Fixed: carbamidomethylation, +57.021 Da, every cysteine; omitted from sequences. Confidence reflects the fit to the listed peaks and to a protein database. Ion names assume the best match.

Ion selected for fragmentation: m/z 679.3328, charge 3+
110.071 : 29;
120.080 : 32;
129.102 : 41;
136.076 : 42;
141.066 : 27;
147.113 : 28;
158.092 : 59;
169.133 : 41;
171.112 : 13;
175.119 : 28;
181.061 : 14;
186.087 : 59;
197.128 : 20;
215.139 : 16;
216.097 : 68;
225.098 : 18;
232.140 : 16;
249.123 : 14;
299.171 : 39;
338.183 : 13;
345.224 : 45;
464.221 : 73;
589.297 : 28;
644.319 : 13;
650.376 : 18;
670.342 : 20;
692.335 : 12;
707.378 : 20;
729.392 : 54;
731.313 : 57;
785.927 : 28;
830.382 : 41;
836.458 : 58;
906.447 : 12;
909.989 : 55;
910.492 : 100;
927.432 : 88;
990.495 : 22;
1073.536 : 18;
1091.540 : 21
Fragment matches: 110.071 [immonium H]; 158.092 [a2]; 169.133 [int(PV-CO)]; 171.112 [int(IG)]; 175.119 [y1]; 186.087 [b2]; 197.128 [int(PV)]; 225.098 [int(SH)]; 232.140 [y2]; 299.171 [b3]; 338.183 [int(SHL)]; 345.224 [y3]; 464.221 [y8 2+]; 731.313 [y6]; 830.382 [y7]; 927.432 [y8]; 990.495 [b10-H2O]; 1091.540 [b11-H2O]
Best candidate: NALVSHLDGTTPVCE(-h2o)DIGR
Chance of being right: 0.20
Alternatives: NALVSHLDGTTPVCED(-h2o)IGR - 0.20
Neutral mass: 2034.977 Da

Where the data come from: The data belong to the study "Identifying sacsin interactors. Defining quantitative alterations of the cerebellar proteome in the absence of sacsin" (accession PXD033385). The study covers Homo sapiens and Mus musculus. Recorded for this sample: strain: C57BL/6; material: cerebellum; genotype: wild type; extract: whole tissue lysate (8 M urea); method: Orbitrap Exploris 480. Proteins were cut into peptides with trypsin. Fragmentation type: HCD.